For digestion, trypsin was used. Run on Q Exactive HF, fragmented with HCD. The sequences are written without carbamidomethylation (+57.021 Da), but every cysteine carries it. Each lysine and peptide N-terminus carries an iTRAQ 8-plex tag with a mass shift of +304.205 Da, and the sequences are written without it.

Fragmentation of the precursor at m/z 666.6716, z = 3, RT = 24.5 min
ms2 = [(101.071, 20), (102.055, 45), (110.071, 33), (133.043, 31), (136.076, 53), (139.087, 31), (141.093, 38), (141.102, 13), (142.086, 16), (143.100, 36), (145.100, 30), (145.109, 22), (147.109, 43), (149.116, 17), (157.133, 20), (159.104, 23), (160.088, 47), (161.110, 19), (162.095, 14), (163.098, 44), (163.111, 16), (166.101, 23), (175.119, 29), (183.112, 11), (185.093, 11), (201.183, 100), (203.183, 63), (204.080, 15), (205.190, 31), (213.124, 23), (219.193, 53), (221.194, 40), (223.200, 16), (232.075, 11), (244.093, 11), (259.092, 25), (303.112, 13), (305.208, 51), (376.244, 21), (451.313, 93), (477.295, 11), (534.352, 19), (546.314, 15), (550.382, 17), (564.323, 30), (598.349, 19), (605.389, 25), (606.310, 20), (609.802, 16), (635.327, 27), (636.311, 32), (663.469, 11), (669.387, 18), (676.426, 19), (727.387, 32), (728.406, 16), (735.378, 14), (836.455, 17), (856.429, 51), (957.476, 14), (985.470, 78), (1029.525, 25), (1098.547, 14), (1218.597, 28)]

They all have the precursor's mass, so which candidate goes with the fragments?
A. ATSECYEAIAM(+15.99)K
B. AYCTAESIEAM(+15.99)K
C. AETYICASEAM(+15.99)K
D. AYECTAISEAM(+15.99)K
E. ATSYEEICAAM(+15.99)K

E. The number of matched b and y ions is 6 for A, 4 for B, 4 for C, 4 for D and 11 for E.

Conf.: 99%
Assigned peaks:
E immonium	102.055
C(cam) immonium	133.043
Y immonium	136.076
int CAA	303.112
whole tag	305.208
b1	376.244
y1	451.313
b2	477.295
y2-CH4SO	534.352
b3-H2O	546.314
b3	564.323
y2	598.349
y3-CH4SO	605.389
y8^2+	636.311
y3	669.387
y4-CH4SO	676.426
b4	727.387
y5-CH4SO	836.455
b5	856.429
a6	957.476
b6	985.470
b7	1098.547